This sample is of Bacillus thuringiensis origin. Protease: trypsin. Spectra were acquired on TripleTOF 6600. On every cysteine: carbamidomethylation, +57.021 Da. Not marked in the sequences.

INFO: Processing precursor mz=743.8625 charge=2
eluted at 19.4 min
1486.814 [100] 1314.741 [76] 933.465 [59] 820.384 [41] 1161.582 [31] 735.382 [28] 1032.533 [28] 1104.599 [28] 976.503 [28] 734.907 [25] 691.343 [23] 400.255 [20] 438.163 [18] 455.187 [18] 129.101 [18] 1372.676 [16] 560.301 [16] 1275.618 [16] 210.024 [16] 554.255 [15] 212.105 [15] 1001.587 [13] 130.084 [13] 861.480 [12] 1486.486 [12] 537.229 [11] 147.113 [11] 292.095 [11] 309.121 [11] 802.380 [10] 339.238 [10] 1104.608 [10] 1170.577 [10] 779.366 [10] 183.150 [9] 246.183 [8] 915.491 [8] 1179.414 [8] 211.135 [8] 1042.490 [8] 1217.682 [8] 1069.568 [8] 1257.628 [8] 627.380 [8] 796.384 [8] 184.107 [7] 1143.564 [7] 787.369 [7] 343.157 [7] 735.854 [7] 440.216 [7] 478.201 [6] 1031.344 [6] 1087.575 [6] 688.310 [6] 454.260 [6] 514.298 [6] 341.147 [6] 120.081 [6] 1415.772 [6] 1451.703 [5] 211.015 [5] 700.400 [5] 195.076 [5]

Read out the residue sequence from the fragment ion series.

Precursor m/z 743.8625 at 2+ works out to 1485.710 Da neutral mass.

Reading from the C-terminal end, the y series starts at water plus a proton (19.018):
y1 147.113: +128.095 = K
y2 246.183: +99.070 = V
y? 560.301: +314.118 = a gap that fits Q + W (order open)
y? 691.343: +131.042 = M
y? 820.384: +129.041 = E
y? 933.465: +113.081 = L/I
y? 1032.533: +99.068 = V
y? 1161.582: +129.049 = E
y? 1275.618: +114.036 = N
y? 1372.676: +97.058 = P
Last y ion to MH+: 114.04 = N

For the b series, read from the N-terminus and start from a proton (1.007):
b2 212.105: +211.098 = a gap that fits N + P (order open)
b4 455.187: +243.082 = a gap that fits D + Q, or E + N, or G + W (order open)
b5 554.255: +99.068 = V
b7 796.384: +242.129 = a gap that fits E + L/I, or K + N (order open)

Partial sequence: NPNEVLEM[gap 314.118]VK. Leu and Ile weigh the same, so both are written L.

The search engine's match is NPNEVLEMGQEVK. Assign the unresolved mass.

The gap of 314.118 is GQE, calculated 314.123.
Its calculated mass is 1485.713 Da, and the precursor gives 1485.710.

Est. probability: 0.99
Ions assigned: [(933.465, "y(8)+"), (820.384, "y(7)+"), (1161.582, "y(10)+"), (1032.533, "y(9)+"), (691.343, "y(6)+"), (438.163, "b(4)-NH3+"), (455.187, "b(4)+"), (129.101, "y(1)-H2O+"), (1372.676, "y(12)+"), (560.301, "y(5)+"), (1275.618, "y(11)+"), (554.255, "b(5)+"), (212.105, "b(2)+"), (130.084, "y(1)-NH3+"), (537.229, "b(5)-NH3+"), (147.113, "y(1)+"), (309.121, "b(3)-NH3+"), (802.380, "y(7)-H2O+"), (779.366, "b(7)-NH3+"), (246.183, "y(2)+"), (1257.628, "y(11)-H2O+"), (796.384, "b(7)+"), (184.107, "a(2)+"), (1143.564, "y(10)-H2O+"), (440.216, "PNEV internal"), (341.147, "PNE internal"), (195.076, "b(2)-NH3+")]